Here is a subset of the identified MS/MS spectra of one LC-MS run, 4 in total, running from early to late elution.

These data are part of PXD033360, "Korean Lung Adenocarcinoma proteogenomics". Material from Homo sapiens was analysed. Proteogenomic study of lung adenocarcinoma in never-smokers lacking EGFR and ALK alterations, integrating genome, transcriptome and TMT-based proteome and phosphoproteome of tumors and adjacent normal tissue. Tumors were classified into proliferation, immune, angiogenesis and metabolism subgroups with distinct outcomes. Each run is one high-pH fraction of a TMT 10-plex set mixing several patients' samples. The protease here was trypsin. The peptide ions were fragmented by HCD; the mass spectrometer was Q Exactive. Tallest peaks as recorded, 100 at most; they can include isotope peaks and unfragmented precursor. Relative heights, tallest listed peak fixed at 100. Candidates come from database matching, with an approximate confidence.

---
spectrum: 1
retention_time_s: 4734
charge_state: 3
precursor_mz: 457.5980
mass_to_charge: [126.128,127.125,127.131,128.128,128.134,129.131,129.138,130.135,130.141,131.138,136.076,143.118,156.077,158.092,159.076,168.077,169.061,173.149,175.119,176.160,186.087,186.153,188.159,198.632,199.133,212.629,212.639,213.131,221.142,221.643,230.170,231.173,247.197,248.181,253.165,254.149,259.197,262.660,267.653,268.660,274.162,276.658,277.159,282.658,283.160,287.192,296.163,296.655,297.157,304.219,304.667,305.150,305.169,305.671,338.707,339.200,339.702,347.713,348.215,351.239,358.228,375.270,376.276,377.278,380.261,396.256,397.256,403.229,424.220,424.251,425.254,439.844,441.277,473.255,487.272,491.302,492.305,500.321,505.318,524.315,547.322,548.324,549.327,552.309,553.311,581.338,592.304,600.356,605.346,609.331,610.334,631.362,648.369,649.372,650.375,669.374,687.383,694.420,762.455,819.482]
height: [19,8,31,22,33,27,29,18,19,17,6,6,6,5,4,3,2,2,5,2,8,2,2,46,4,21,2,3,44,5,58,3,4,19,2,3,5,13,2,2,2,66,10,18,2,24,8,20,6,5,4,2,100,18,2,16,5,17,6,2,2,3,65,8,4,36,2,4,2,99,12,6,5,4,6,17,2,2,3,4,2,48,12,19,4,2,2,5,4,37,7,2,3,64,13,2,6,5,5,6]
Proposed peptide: (+229.16)-GHQGITGDK(+229.16)
Confidence: confident, 99%
Modifications: a TMT 6/10/11-plex tag on the N-terminus and a TMT 6/10/11-plex tag on K9; Matched intensity: 77%; Bonds covered: 8 of 8; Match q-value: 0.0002
Peak assignments:
126.13  reporter ion
127.13  reporter ion
127.13  reporter ion
128.13  reporter ion
128.13  reporter ion
129.13  reporter ion
129.14  reporter ion
130.14  reporter ion
130.14  reporter ion
131.14  reporter ion
158.09  QG-CO internal
159.08  TG internal
186.09  QG internal
212.63  b2++
213.13  b2++ M+1
230.17  cleaved tag
231.17  cleaved tag M+1
259.20  a1
267.65  b3-H2O++
276.66  b3++
277.16  b3++ M+1
287.19  b1
296.16  b4-H2O++
296.66  b4-NH3++
297.16  b4-NH3++ M+1
305.17  b4++
305.67  b4++ M+1
376.28  y1
377.28  y1 M+1
396.26  a2
397.26  a2 M+1
403.23  b6-H2O++
424.25  b2
425.25  b2 M+1
491.30  y2
492.31  y2 M+1
524.32  a3
548.32  y3
549.33  y3 M+1
552.31  b3
553.31  b3 M+1
581.34  a4
592.30  b4-NH3
609.33  b4
610.33  b4 M+1
631.36  y4-H2O
649.37  y4
650.38  y4 M+1
762.46  y5
819.48  y6

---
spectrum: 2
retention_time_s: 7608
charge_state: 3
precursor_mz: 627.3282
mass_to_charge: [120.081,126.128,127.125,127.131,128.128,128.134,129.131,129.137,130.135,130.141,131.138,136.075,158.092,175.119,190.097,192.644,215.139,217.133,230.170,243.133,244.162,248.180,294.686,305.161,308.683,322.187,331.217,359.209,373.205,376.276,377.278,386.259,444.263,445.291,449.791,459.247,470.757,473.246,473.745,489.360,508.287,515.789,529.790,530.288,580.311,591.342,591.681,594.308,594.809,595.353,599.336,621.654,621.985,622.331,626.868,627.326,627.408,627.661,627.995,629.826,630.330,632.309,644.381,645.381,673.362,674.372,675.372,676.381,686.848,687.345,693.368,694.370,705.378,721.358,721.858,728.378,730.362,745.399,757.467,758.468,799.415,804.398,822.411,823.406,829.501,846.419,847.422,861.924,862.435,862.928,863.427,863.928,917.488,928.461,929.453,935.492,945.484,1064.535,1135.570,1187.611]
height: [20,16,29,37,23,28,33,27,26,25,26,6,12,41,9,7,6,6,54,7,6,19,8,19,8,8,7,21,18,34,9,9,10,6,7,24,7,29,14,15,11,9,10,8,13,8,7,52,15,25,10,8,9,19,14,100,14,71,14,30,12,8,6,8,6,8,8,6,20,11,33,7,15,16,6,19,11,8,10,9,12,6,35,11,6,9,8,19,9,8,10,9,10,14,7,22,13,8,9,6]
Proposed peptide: (+229.16)-TREEAELEANSVFR
Confidence: confident, 99%
Modifications: a TMT 6/10/11-plex tag on the N-terminus; Matched intensity: 74%; Bonds covered: 13 of 13; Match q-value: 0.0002
Peak assignments:
120.08  Imm-F
126.13  reporter ion
127.13  reporter ion
127.13  reporter ion
128.13  reporter ion
128.13  reporter ion
129.13  reporter ion
129.14  reporter ion
130.14  reporter ion
130.14  reporter ion
131.14  reporter ion
158.09  y1-NH3
175.12  y1
215.14  EL-CO internal
230.17  cleaved tag
243.13  EL internal
244.16  b2++
305.16  y2-NH3
308.68  b3++
322.19  y2
331.22  b1
373.21  b4++
459.25  y8-H2O++
473.25  b6++
473.75  b6++ M+1
508.29  y4
529.79  b7++
530.29  b7++ M+1
594.31  b8++
594.81  b8++ M+1
599.34  b3-NH3
621.65  precursor-NH3+++
621.99  precursor-NH3+++ M+1
622.33  y5
627.33  precursor+++
627.66  precursor+++ M+1
628.00  precursor+++ M+2
629.83  b9++
630.33  b9++ M+1
686.85  b10++
687.35  b10++ M+1
693.37  y6
694.37  y6 M+1
721.36  b11-H2O++
721.86  b11-H2O++ M+1
728.38  b4-NH3
730.36  b11++
745.40  b4
799.42  b5-NH3
804.40  y7-H2O
822.41  y7
823.41  y7 M+1
917.49  y8-H2O
928.46  b6-NH3
935.49  y8
945.48  b6
1064.54  y9
1135.57  y10
1187.61  b8

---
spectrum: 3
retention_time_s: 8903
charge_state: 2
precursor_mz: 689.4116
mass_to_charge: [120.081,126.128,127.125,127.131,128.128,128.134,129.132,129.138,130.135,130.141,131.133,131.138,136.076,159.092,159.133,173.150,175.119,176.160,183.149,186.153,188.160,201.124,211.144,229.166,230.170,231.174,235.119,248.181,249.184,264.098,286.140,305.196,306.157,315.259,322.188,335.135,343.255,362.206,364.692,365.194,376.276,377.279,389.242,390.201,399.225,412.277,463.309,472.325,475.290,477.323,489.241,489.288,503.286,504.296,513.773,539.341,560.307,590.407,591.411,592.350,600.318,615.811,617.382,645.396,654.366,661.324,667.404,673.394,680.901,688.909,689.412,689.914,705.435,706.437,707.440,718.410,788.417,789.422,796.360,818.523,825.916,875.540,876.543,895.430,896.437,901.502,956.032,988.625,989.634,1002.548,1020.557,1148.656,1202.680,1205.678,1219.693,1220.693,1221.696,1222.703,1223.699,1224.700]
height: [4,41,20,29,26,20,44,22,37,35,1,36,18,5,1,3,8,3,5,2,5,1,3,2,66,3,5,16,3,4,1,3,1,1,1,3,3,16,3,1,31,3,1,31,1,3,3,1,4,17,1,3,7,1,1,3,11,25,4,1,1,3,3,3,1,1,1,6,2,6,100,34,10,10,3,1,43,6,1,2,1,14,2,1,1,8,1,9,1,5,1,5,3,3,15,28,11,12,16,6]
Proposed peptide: (+229.16)-C(+57.02)LGLDITK(+229.16)
Confidence: confident, 99%
Modifications: a TMT 6/10/11-plex tag on the N-terminus, carbamidomethylation on C1 and a TMT 6/10/11-plex tag on K8; Matched intensity: 75%; Bonds covered: 7 of 7; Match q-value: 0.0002
Peak assignments:
126.13  reporter ion
127.13  reporter ion
127.13  reporter ion
128.13  reporter ion
128.13  reporter ion
129.13  reporter ion
129.14  reporter ion
130.14  reporter ion
130.14  reporter ion
131.13  reporter ion
131.14  reporter ion
230.17  cleaved tag
231.17  cleaved tag M+1
286.14  GLD internal
362.21  a1
376.28  y1
377.28  y1 M+1
390.20  b1
399.23  LGLD internal
475.29  a2
477.32  y2
503.29  b2
560.31  b3
590.41  y3
591.41  y3 M+1
645.40  a4
673.39  b4
680.90  precursor-NH3++
689.41  precursor++
689.91  precursor++ M+1
705.44  y4
788.42  b5
789.42  b5 M+1
818.52  y5
875.54  y6
876.54  y6 M+1
901.50  b6
988.63  y7
989.63  y7 M+1
1002.55  b7

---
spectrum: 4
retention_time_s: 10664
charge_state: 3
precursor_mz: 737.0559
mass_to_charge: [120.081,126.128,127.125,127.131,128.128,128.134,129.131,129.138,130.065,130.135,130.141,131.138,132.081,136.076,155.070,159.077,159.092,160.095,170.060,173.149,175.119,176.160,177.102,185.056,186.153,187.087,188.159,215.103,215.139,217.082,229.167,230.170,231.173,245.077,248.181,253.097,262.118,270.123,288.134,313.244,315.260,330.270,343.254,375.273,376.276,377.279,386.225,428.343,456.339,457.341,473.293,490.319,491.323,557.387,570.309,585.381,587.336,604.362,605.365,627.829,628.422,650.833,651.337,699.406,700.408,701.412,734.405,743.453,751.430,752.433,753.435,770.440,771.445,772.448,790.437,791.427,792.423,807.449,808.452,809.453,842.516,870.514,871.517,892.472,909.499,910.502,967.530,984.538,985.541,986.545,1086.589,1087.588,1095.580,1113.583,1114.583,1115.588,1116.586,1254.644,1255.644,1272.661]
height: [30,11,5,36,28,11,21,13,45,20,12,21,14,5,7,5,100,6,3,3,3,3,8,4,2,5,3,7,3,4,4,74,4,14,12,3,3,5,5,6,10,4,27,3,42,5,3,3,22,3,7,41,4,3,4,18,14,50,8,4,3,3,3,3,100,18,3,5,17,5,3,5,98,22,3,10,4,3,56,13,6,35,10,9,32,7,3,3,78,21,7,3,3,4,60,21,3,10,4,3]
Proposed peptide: (+229.16)-ILEDAVDEWTGFNNK(+229.16)
Confidence: confident, 99%
Modifications: a TMT 6/10/11-plex tag on the N-terminus and a TMT 6/10/11-plex tag on K15; Matched intensity: 87%; Bonds covered: 14 of 14; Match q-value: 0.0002
Peak assignments:
120.08  Imm-F
126.13  reporter ion
127.13  reporter ion
127.13  reporter ion
128.13  reporter ion
128.13  reporter ion
129.13  reporter ion
129.14  reporter ion
130.14  reporter ion
130.14  reporter ion
131.14  reporter ion
159.08  TG internal
159.09  Imm-W
160.10  Imm-W M+1
215.10  VD internal
217.08  ED-CO internal
230.17  cleaved tag
231.17  cleaved tag M+1
245.08  ED internal
262.12  FN internal
270.12  WT-H2O internal
288.13  WT internal
315.26  a1
343.25  b1
376.28  y1
377.28  y1 M+1
428.34  a2
456.34  b2
457.34  b2 M+1
473.29  y2-NH3
490.32  y2
491.32  y2 M+1
557.39  a3
585.38  b3
587.34  y3-NH3
604.36  y3
605.37  y3 M+1
700.41  b4
701.41  b4 M+1
734.41  y4-NH3
743.45  a5
751.43  y4
752.43  y4 M+1
753.44  y4 M+2
771.45  b5
772.45  b5 M+1
791.43  y5-NH3
792.42  y5-NH3 M+1
808.45  y5
809.45  y5 M+1
842.52  a6
870.51  b6
871.52  b6 M+1
892.47  y6-NH3
909.50  y6
910.50  y6 M+1
967.53  b7-H2O
985.54  b7
986.55  b7 M+1
1086.59  a8
1087.59  a8 M+1
1095.58  y7
1114.58  b8
1115.59  b8 M+1
1116.59  b8 M+2